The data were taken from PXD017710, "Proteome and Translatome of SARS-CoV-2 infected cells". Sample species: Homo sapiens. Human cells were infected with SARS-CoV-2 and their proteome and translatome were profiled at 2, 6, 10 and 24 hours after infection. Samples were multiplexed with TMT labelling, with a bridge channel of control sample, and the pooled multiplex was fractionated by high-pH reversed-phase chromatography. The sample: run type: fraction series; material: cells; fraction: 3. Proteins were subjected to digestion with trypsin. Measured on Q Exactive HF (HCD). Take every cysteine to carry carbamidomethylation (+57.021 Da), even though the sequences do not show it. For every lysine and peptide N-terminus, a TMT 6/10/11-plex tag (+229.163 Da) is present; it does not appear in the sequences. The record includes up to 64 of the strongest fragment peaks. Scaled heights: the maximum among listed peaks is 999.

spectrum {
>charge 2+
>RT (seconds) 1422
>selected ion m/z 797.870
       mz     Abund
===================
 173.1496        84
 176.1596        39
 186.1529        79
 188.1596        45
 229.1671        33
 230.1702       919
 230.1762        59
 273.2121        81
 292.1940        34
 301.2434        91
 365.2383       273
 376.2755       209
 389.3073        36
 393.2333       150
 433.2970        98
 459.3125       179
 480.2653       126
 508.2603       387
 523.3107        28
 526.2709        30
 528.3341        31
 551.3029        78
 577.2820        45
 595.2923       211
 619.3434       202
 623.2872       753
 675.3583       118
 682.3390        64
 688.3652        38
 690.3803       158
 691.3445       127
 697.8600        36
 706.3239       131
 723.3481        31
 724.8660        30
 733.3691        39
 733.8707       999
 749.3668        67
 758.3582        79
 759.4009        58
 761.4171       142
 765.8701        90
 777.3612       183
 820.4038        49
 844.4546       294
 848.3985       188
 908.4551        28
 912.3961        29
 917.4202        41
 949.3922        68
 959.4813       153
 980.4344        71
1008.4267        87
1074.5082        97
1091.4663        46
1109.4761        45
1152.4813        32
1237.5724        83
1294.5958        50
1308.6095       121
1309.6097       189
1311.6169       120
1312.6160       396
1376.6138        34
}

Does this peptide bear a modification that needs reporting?
Yes (oxidation on M4 and oxidation on M8).

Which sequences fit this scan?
{"YDDM[Oxidation]AACM[Oxidation]K": "99%"}

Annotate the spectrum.
376.2755 y1 +K; 523.3107 y2 +M[Oxidation]; 393.2333 b1 +Y; 508.2603 b2 +D; 623.2872 b3 +D; 912.3961 b6 +M[Oxidation]AA; 459.3125 y2-CH4SO; 619.3434 y3-CH4SO; 690.3803 y4-CH4SO; 761.4171 y5-CH4SO; 908.4551 y6-CH4SO; 706.3239 b4-CH4SO; 777.3612 b5-CH4SO; 848.3985 b6-CH4SO; 1008.4267 b7-CH4SO; 365.2383 a1; 480.2653 a2; 595.2923 a3; 765.8701 prec-CH4SO^2; 230.1702 intact tag

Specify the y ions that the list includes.
y1 and y2.

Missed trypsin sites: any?
No.

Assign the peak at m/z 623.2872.
At m/z 623.2872: b3, corresponding to the first 3 residues (YDD), charge 1+.

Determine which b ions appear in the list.
b1, b2, b3 and b6.